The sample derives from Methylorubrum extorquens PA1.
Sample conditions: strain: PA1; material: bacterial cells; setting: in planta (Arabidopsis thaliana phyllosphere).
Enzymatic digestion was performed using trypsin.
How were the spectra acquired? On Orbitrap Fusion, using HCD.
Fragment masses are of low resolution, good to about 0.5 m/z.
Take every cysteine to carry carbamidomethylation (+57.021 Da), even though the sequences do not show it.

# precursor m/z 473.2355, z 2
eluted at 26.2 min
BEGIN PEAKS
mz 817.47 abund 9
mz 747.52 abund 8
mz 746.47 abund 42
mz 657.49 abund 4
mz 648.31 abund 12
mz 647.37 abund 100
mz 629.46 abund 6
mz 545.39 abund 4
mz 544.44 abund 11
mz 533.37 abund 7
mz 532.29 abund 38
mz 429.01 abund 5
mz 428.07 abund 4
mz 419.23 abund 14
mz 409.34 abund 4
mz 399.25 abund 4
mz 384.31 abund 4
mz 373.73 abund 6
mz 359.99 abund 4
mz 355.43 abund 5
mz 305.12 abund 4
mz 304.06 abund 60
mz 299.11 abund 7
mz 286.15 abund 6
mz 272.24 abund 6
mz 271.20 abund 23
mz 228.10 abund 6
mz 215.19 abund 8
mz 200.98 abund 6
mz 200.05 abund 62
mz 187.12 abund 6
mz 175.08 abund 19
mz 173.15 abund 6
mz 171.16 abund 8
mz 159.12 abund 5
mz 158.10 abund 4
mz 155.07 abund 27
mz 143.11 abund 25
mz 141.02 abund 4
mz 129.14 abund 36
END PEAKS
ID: AGAVDLDER (confidence 0.99)
Chemical formula: C38H64N12O16 | Mass error: +0.1 ppm | Intensity explained: 75% | Bonds covered: 7 of 8 | Source protein: General stress protein 17M-like domain-containing protein (KEC54_04070, A0AAX3WH18) | Protein positions: 175-183 | Protein's organism: Methylorubrum extorquens | Precursor neutral mass: 944.456 Da | Order taken from the database: A1-G2
What each peak is: 175.08: y1, 304.06: y2, 419.23: y3, 532.29: y4, 647.37: y5, 746.47: y6, 373.73: y6++, 817.47: y7, 409.34: y7++, 129.14: b2, 200.05: b3, 299.11: b4, 158.10: y1-NH3, 286.15: y2-H2O, 629.46: y5-H2O, 271.20: a4, 533.37: y4 isotope, 648.31: y5 isotope, 747.52: y6 isotope